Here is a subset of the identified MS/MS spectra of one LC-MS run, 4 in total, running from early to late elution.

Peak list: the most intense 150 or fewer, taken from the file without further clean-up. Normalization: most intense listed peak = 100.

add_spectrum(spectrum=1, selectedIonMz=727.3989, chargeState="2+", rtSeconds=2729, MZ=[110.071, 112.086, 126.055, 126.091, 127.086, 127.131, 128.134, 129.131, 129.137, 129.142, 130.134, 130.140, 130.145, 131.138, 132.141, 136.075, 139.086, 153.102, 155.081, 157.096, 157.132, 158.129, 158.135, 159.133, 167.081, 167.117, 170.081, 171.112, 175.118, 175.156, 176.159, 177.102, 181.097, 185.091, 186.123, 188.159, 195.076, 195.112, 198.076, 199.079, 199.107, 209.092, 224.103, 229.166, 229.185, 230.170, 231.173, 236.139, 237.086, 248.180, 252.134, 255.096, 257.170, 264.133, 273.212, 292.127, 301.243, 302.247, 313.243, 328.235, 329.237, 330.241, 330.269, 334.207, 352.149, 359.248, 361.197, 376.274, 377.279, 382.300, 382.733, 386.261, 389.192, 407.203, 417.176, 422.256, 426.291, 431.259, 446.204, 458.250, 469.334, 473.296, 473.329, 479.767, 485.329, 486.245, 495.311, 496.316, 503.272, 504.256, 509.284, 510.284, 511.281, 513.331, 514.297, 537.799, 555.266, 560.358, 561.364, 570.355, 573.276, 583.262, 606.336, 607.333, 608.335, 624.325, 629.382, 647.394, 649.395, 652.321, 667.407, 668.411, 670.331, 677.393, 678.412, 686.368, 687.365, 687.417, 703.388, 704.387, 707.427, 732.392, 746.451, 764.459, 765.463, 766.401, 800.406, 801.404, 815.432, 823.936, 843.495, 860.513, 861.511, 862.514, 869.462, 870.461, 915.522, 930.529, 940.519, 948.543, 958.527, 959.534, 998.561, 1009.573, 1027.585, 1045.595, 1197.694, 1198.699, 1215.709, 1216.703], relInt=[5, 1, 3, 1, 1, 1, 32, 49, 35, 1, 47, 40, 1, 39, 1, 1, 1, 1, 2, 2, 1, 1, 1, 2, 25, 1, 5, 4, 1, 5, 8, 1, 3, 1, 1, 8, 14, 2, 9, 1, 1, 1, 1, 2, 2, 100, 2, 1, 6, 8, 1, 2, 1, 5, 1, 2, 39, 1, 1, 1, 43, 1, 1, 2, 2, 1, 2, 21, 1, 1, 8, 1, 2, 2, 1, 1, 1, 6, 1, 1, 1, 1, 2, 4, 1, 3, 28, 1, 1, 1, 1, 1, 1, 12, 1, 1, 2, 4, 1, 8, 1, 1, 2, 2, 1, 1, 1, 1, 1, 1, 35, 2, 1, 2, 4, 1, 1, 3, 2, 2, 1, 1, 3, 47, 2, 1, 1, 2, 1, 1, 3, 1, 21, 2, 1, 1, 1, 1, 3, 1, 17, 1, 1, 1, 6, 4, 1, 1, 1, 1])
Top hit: [+229.1629]-VPS[+79.9663]PPPGHK[+229.1629] (almost certain, 99%)
Calculated mass: 1452.7896 Da
Backbone bonds with an ion: 8 of 8
Taxon: Homo sapiens
Neutral mass: 1452.783 Da
Fragment assignments: 376.274 (y1); 513.331 (y2); 570.355 (y3); 667.407 (y4); 334.207 (y4^2); 764.459 (y5); 382.733 (y5^2); 861.511 (y6); 431.259 (y6^2); 329.237 (b1); 426.291 (b2); 359.248 (y1-NH3); 649.395 (y4-H2O); 930.529 (y7-H3PO4); 1027.585 (y8-H3PO4); 514.297 (y8-H3PO4^2); 495.311 (b3-H3PO4); 843.495 (b7-H3PO4); 301.243 (a1); 678.412 (prec-H3PO4^2); 127.086 (int. PG-CO); 155.081 (int. PG); 167.117 (int. PP-CO); 195.112 (int. PP); 252.134 (int. PPG); 389.192 (int. PPGH); 486.245 (int. PPPGH); 110.071 (imm. H); 230.170 (whole tag); 127.131 (tag reporter); 128.134 (tag reporter); 129.131 (tag reporter); 129.137 (tag reporter); 129.142 (tag reporter); 130.134 (tag reporter); 130.140 (tag reporter); 130.145 (tag reporter); 131.138 (tag reporter); 132.141 (tag reporter+i); 231.173 (whole tag+i); 302.247 (a1+i); 330.241 (b1+i); 377.279 (y1+i); 496.316 (b3-H3PO4+i); 668.411 (y4+i); 765.463 (y5+i); 862.514 (y6+i)

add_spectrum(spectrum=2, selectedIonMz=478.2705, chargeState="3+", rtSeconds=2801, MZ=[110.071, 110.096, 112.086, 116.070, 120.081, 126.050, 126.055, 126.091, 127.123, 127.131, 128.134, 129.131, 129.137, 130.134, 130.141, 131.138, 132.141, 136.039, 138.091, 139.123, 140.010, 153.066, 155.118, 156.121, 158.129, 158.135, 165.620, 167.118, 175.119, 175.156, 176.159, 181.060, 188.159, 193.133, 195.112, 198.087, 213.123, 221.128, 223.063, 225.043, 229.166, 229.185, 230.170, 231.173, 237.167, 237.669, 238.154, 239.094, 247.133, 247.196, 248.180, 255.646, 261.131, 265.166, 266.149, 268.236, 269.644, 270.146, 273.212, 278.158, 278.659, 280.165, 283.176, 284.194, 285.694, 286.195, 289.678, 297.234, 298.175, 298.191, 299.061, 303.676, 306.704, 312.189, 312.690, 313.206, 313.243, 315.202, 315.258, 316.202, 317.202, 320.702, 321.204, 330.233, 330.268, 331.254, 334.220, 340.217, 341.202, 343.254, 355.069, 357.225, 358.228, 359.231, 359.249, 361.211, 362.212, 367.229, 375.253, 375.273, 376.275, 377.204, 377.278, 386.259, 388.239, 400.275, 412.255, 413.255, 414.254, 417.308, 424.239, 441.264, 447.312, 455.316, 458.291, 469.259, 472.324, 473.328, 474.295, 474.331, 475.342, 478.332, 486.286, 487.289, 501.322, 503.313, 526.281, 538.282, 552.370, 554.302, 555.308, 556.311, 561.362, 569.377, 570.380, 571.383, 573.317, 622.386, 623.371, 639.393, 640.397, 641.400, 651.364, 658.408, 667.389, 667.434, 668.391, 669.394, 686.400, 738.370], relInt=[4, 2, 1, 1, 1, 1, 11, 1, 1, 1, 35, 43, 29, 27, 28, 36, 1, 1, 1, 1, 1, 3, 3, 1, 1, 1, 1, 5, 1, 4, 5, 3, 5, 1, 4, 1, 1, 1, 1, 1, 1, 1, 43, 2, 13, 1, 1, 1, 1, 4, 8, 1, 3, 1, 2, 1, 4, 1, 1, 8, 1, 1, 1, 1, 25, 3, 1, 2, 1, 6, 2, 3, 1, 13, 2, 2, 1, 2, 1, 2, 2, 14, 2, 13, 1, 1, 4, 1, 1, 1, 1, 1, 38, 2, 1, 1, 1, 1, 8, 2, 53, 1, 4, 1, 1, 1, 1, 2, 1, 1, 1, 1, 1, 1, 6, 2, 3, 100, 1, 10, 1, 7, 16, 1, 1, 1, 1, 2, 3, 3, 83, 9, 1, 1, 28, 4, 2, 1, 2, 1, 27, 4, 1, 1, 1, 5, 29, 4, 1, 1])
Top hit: [+229.1629]-QQS[+79.9663]LPPPK[+229.1629] (almost certain, 99%)
Calculated mass: 1431.7893 Da
Backbone bonds with an ion: 6 of 7
Taxon: Homo sapiens
Neutral mass: 1431.790 Da
Fragment assignments: 376.275 (y1); 473.328 (y2); 237.167 (y2^2); 570.380 (y3); 285.694 (y3^2); 667.434 (y4); 334.220 (y4^2); 358.228 (b1); 486.286 (b2); 359.249 (y1-NH3); 455.316 (y2-H2O); 552.370 (y3-H2O); 469.259 (b2-NH3); 555.308 (b3-H3PO4); 668.391 (b4-H3PO4); 330.233 (a1); 458.291 (a2); 167.118 (int. PP-CO); 195.112 (int. PP); 230.170 (whole tag); 127.123 (tag reporter); 127.131 (tag reporter); 128.134 (tag reporter); 129.131 (tag reporter); 129.137 (tag reporter); 130.134 (tag reporter); 130.141 (tag reporter); 131.138 (tag reporter); 132.141 (tag reporter+i); 231.173 (whole tag+i); 237.669 (y2^2+i); 286.195 (y3^2+i); 359.231 (b1+i); 377.278 (y1+i); 474.331 (y2+i); 487.289 (b2+i); 556.311 (b3-H3PO4+i); 571.383 (y3+i); 669.394 (b4-H3PO4+i)

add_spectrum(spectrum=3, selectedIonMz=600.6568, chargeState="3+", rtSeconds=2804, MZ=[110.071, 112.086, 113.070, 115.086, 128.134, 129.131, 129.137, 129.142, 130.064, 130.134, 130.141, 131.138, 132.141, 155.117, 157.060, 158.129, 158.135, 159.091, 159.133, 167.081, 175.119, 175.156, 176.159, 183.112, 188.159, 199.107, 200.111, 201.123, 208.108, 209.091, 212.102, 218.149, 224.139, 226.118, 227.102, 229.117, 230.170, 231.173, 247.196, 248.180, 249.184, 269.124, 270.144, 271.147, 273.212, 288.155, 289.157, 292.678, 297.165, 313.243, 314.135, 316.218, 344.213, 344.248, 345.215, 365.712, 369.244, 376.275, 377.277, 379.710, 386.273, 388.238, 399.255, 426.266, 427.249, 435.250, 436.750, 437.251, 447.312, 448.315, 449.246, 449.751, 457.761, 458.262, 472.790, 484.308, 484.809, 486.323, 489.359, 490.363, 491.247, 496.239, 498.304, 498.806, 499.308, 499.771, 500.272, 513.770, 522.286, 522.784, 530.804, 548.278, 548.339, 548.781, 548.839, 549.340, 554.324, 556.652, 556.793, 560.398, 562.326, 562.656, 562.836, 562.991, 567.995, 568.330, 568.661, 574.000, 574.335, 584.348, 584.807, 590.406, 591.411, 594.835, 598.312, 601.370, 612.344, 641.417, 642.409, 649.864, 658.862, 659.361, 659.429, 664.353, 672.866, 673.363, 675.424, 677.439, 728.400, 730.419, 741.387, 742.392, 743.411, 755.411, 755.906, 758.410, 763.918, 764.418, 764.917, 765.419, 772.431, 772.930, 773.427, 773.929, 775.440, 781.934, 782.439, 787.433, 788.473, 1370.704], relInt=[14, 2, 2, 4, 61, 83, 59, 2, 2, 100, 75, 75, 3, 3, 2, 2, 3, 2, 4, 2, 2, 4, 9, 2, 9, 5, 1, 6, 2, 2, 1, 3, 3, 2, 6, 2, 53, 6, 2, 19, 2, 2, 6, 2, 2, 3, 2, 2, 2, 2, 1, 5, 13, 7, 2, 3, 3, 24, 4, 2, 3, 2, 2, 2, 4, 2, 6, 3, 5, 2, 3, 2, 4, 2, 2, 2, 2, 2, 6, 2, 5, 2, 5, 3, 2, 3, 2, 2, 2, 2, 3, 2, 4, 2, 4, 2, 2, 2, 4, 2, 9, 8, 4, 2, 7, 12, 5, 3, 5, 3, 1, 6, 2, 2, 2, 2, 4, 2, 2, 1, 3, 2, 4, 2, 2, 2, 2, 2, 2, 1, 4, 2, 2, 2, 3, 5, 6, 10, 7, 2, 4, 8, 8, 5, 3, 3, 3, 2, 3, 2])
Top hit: [+229.1629]-RGWERES[+79.9663]TIK[+229.1629] (almost certain, 99%)
Calculated mass: 1798.9497 Da
Backbone bonds with an ion: 7 of 9
Taxon: Homo sapiens
Neutral mass: 1798.949 Da
Fragment assignments: 376.275 (y1); 489.359 (y2); 590.406 (y3); 386.273 (b1); 758.410 (b4); 379.710 (b4^2); 457.761 (b5^2); 522.286 (b6^2); 659.429 (y4-H3PO4); 788.473 (y5-H3PO4); 472.790 (y6-H3PO4^2); 658.862 (y9-H3PO4^2); 426.266 (b2-NH3); 612.344 (b3-NH3); 741.387 (b4-NH3); 449.246 (b5-NH3^2); 513.770 (b6-NH3^2); 556.793 (b7-H3PO4^2); 730.419 (a4); 567.995 (prec-H3PO4^3); 112.086 (imm. R-NH3); 159.091 (imm. W); 230.170 (whole tag); 128.134 (tag reporter); 129.131 (tag reporter); 129.137 (tag reporter); 129.142 (tag reporter); 130.134 (tag reporter); 130.141 (tag reporter); 131.138 (tag reporter); 132.141 (tag reporter+i); 231.173 (whole tag+i); 377.277 (y1+i); 449.751 (b5-NH3^2+i); 458.262 (b5^2+i); 490.363 (y2+i); 522.784 (b6^2+i); 568.330 (prec-H3PO4^3+i); 568.661 (prec-H3PO4^3+2i); 591.411 (y3+i); 659.361 (y9-H3PO4^2+i); 742.392 (b4-NH3+i)

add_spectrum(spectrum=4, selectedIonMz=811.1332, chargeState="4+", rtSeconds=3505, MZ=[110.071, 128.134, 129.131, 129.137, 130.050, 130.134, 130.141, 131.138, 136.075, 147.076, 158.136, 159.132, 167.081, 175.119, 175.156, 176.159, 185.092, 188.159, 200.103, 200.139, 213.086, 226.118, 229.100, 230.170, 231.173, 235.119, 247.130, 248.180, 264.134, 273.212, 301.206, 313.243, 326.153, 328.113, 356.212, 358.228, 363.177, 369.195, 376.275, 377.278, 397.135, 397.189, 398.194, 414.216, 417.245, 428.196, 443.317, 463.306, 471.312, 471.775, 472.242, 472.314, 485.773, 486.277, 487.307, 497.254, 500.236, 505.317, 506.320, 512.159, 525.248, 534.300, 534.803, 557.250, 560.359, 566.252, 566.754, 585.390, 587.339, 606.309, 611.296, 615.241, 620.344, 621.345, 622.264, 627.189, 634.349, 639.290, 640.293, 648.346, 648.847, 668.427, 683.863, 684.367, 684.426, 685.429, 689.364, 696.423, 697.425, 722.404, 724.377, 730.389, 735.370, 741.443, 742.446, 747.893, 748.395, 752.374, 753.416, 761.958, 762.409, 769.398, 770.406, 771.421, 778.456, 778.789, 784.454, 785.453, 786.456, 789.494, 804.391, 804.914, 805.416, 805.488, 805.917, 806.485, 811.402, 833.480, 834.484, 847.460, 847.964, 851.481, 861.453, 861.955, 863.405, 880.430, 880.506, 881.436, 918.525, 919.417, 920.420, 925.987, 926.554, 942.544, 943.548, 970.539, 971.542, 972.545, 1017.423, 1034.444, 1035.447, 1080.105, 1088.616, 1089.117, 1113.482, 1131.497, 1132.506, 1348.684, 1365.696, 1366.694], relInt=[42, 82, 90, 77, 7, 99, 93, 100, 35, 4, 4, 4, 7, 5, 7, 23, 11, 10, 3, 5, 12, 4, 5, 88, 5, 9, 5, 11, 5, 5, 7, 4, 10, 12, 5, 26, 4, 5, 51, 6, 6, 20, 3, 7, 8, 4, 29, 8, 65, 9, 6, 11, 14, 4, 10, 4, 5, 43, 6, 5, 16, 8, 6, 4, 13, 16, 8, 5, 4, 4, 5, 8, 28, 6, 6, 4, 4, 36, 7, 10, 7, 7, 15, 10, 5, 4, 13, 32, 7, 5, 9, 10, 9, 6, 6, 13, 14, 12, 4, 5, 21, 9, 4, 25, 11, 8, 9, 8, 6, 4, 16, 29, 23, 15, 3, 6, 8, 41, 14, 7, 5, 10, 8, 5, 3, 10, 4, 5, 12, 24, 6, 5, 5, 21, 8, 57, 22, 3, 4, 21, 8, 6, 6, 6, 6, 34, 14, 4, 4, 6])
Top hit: [+229.1629]-AGIPQHHPPMAQNLQYPDDS[+79.9663]DDEK[+229.1629] (almost certain, 99%)
Calculated mass: 3240.4953 Da
Backbone bonds with an ion: 17 of 23
Taxon: Homo sapiens
Neutral mass: 3240.504 Da
Fragment assignments: 376.275 (y1); 505.317 (y2); 620.344 (y3); 735.370 (y4); 615.241 (y8^2); 301.206 (b1); 358.228 (b2); 471.312 (b3); 696.423 (b5); 833.480 (b6); 417.245 (b6^2); 970.539 (b7); 485.773 (b7^2); 534.300 (b8^2); 648.346 (b10^2); 683.863 (b11^2); 747.893 (b12^2); 804.914 (b13^2); 861.453 (b14^2); 487.307 (y2-H2O); 804.391 (y5-H3PO4); 919.417 (y6-H3PO4); 1034.444 (y7-H3PO4); 1131.497 (y8-H3PO4); 566.252 (y8-H3PO4^2); 273.212 (a1); 443.317 (a3); 668.427 (a5); 805.488 (a6); 942.544 (a7); 185.092 (int. PD-CO); 200.103 (int. AQ); 213.086 (int. PD); 226.118 (int. PQ); 229.100 (int. PM); 235.119 (int. HP); 326.153 (int. PPM); 328.113 (int. PDD); 363.177 (int. PQH); 397.189 (int. PPMA); 428.196 (int. PMAQ); 500.236 (int. PQHH); 525.248 (int. PPMAQ); 639.290 (int. PPMAQN); 110.071 (imm. H); 136.075 (imm. Y); 230.170 (whole tag); 128.134 (tag reporter); 129.131 (tag reporter); 129.137 (tag reporter); 130.134 (tag reporter); 130.141 (tag reporter); 131.138 (tag reporter); 231.173 (whole tag+i); 377.278 (y1+i); 398.194 (int. PPMA+i); 472.314 (b3+i); 486.277 (b7^2+i); 506.320 (y2+i); 534.803 (b8^2+i); 566.754 (y8-H3PO4^2+i); 621.345 (y3+i); 640.293 (int. PPMAQN+i); 648.847 (b10^2+i); 684.367 (b11^2+i); 697.425 (b5+i); 748.395 (b12^2+i); 805.416 (b13^2+i); 805.917 (b13^2+2i); 806.485 (a6+i); 834.484 (b6+i); 861.955 (b14^2+i); 920.420 (y6-H3PO4+i); 943.548 (a7+i); 971.542 (b7+i); 972.545 (b7+2i); 1035.447 (y7-H3PO4+i); 1132.506 (y8-H3PO4+i)

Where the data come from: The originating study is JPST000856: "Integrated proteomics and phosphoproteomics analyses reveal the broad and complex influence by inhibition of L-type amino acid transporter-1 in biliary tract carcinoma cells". Species of origin: Homo sapiens. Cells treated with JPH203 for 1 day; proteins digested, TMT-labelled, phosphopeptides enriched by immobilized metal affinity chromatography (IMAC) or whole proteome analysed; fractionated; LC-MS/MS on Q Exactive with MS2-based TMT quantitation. Recorded for this sample: strain: KKU-100; material: biliary tract cancer cells; extract: IMAC phosphopeptide enrichment. The proteins had been digested by trypsin. Instrument = Q Exactive.